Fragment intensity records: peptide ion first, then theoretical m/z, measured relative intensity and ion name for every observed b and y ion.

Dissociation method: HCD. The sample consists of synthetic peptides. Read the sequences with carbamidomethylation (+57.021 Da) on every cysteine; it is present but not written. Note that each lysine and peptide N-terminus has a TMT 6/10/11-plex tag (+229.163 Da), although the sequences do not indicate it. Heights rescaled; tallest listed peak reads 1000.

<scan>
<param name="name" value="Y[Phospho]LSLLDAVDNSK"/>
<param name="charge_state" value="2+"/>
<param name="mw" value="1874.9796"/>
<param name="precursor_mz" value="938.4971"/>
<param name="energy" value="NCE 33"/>
<mzs>376.276 463.308 473.200 577.351 586.284 673.316 692.378 786.400 791.446 862.483 899.484 977.510 1014.511 1085.548 1090.594 1184.617 1203.678 1290.710 1299.644 1403.794 1413.686 1500.719</mzs>
<intensities>370 300 520 1000 290 200 400 270 200 870 370 420 840 180 250 170 100 200 330 140 50 30</intensities>
<ann>"y1" "y2" "b1" "y3" "b2" "b3" "y4" "b4" "y5" "y6" "b5" "y7" "b6" "b7" "y8" "b8" "y9" "y10" "b9" "y11" "b10" "b11"</ann>
</scan>

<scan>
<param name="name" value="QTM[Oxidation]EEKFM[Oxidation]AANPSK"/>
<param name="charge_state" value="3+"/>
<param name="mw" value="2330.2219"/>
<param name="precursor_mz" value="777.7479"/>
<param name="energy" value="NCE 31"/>
<mzs>280.684 337.705 358.229 376.276 459.276 463.308 560.361 606.312 611.331 674.403 684.865 734.423 745.441 758.383 793.902 798.945 816.478 829.420 863.466 864.397 886.442 936.984 963.513 978.484 987.507 1110.582 1221.655</mzs>
<intensities>50 20 310 180 90 90 1000 20 160 450 170 220 360 170 150 120 240 240 60 80 420 30 70 50 190 40 10</intensities>
<ann>"y3++" "y4++" "b1" "y1" "b2" "y2" "y3" "b3" "b6++" "y4" "b7++" "y9++" "y5" "b8++" "b9++" "y10++" "y6" "b10++" "y11++" "b5" "b11++" "y12++" "y7" "b13++" "y13++" "y8" "b6"</ann>
</scan>

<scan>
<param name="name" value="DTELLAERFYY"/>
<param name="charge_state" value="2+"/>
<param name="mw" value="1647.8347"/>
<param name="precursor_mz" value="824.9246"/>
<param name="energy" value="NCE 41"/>
<mzs>182.081 345.145 345.197 446.245 575.287 579.322 648.314 652.856 688.371 734.388 777.357 801.456 848.394 872.493 961.478 1001.535 1074.562 1203.604 1304.652</mzs>
<intensities>50 80 370 130 810 110 200 30 1000 20 40 580 90 280 90 150 130 40 210</intensities>
<ann>"y1" "y2" "b1" "b2" "b3" "b8++" "y4" "b9++" "b4" "b10++" "y5" "b5" "y6" "b6" "y7" "b7" "y8" "y9" "y10"</ann>
</scan>

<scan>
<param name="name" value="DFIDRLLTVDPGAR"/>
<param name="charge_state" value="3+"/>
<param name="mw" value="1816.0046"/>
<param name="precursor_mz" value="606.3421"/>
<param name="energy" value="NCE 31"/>
<mzs>175.119 345.197 400.230 438.742 549.325 605.350 709.398 715.373 720.377</mzs>
<intensities>50 30 1000 30 20 10 430 10 40</intensities>
<ann>"y1" "b1" "y4" "b5++" "y10++" "b3" "b10++" "y7" "b4"</ann>
</scan>

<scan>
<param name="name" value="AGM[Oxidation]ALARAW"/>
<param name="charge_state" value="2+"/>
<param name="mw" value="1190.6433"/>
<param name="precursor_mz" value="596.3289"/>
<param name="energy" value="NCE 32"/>
<mzs>205.097 276.134 301.207 358.229 432.235 458.765 494.284 505.264 576.301 616.357 687.394 689.385 760.422 891.451</mzs>
<intensities>492 446 569 185 62 1000 308 185 584 200 600 354 246 261</intensities>
<ann>"y1" "y2" "b1" "b2" "y3" "b7++" "b8++" "b3" "b4" "y5" "y6" "b5" "b6" "y8"</ann>
</scan>

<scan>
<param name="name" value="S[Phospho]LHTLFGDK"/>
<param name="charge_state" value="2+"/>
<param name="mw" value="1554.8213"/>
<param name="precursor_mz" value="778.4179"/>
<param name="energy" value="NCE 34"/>
<mzs>376.276 397.169 491.303 510.253 523.795 548.324 647.312 695.393 808.477 909.524 1046.583 1159.667 1180.560</mzs>
<intensities>1000 170 100 20 80 470 60 550 310 390 220 70 20</intensities>
<ann>"y1" "b1" "y2" "b2" "y7++" "y3" "b3" "y4" "y5" "y6" "y7" "y8" "b8"</ann>
</scan>

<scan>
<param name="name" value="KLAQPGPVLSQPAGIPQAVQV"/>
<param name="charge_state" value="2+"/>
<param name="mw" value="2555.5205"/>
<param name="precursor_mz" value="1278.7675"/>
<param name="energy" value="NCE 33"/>
<mzs>246.145 416.250 587.428 641.362 700.512 725.463 771.549 789.493 873.538 899.608 902.048 958.590 979.557 1053.682 1249.803 1362.887 1449.919 1577.978 1803.089 1916.173</mzs>
<intensities>70 40 140 1000 90 160 150 520 160 970 390 350 170 90 150 180 110 220 50 70</intensities>
<ann>"y2" "y4" "b1" "y6" "b2" "b10++" "b3" "b11++" "b13++" "b4" "b14++" "b15++" "y10" "b6" "b8" "b9" "b10" "b11" "b14" "b15"</ann>
</scan>